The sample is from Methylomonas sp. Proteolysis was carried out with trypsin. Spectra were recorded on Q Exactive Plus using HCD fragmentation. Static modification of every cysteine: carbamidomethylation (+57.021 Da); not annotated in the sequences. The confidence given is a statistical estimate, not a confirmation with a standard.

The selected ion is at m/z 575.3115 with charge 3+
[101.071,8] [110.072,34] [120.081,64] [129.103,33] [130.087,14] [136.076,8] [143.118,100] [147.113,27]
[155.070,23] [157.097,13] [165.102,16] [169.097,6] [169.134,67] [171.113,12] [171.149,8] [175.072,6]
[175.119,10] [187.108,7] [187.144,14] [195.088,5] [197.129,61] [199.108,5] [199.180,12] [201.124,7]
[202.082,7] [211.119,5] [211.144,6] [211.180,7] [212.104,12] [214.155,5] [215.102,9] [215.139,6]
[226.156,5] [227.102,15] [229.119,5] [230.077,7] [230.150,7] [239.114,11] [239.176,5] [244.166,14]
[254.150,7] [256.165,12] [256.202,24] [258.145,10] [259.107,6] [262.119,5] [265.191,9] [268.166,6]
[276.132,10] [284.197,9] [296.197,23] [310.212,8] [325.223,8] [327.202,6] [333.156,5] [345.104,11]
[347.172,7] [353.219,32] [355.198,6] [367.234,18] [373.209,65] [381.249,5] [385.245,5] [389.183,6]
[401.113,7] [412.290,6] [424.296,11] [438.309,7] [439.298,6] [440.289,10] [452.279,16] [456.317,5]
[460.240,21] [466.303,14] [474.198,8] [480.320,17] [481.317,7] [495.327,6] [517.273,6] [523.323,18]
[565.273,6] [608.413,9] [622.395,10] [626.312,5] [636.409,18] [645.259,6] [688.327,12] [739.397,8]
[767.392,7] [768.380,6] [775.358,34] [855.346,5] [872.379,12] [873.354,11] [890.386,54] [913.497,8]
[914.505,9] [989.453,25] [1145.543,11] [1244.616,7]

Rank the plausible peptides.
LGIPVVGVVDSNNSPEK - secure

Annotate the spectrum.
147.11 y1, 373.21 y3, 187.11 y3 2+, 460.24 y4, 688.33 y6, 775.36 y7, 890.39 y8, 989.45 y9, 1145.54 y11, 1244.62 y12, 171.11 b2, 284.20 b3, 381.25 b4, 480.32 b5, 636.41 b7, 129.10 y1-H2O, 130.09 y1-NH3, 258.15 y2-H2O, 355.20 y3-H2O, 872.38 y8-H2O, 873.35 y8-NH3, 143.12 a2, 256.20 a3, 608.41 a7, 256.17 VVG internal, 268.17 GIP internal, 296.20 PVV internal, 310.21 IPV internal, 353.22 PVVG internal, 367.23 GIPV internal

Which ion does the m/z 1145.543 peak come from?
The peak at m/z 1145.543 is the ion y11, which here means the last 11 residues (GVVDSNNSPEK), charge 1+.

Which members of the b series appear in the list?
b2, b3, b4, b5 and b7.

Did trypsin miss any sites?
No missed cleavages.

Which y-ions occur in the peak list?
y1, y3, y4, y6, y7, y8, y9, y11 and y12.